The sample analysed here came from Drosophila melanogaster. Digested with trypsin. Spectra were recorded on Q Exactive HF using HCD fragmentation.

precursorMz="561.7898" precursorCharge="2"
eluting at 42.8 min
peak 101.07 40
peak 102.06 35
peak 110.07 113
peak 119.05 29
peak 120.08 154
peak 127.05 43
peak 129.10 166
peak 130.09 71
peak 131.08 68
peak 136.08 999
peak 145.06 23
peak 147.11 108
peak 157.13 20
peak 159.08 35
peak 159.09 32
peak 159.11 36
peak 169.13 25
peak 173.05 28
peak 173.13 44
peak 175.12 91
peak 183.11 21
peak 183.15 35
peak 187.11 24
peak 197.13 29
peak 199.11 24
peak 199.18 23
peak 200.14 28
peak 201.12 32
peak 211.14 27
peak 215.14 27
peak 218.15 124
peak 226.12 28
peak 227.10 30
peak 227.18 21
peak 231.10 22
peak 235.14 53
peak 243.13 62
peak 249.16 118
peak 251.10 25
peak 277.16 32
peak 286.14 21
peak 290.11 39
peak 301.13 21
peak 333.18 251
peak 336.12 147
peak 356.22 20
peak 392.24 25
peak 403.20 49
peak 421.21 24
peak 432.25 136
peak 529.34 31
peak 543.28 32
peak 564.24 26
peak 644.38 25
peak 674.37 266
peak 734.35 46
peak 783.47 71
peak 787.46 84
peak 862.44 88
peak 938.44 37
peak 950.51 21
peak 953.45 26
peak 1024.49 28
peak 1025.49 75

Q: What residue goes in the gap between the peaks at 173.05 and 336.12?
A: Taking the difference yields 163.07, in agreement with tyrosine (Y), residue mass 163.06.

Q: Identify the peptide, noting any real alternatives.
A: GDYILEVN[Deamidated]AK
ID confidence: 0.99
Other contenders: n/a

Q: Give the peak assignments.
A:
136.08: imm. Y
674.37: y6
333.18: y3
129.10: y1-H2O
336.12: b3
432.25: y4
218.15: y2
249.16: internal YI-CO
147.11: y1
787.46: y7
130.09: y1-NH3
243.13: internal LE
102.06: imm. E
543.28: y5-H2O
277.16: internal YI
201.12: y2-NH3
173.05: b2
200.14: y2-H2O
215.14: internal LE-CO
145.06: a2
199.18: internal IL-CO
286.14: internal VN[Deamidated]A
227.18: internal IL
356.22: internal ILE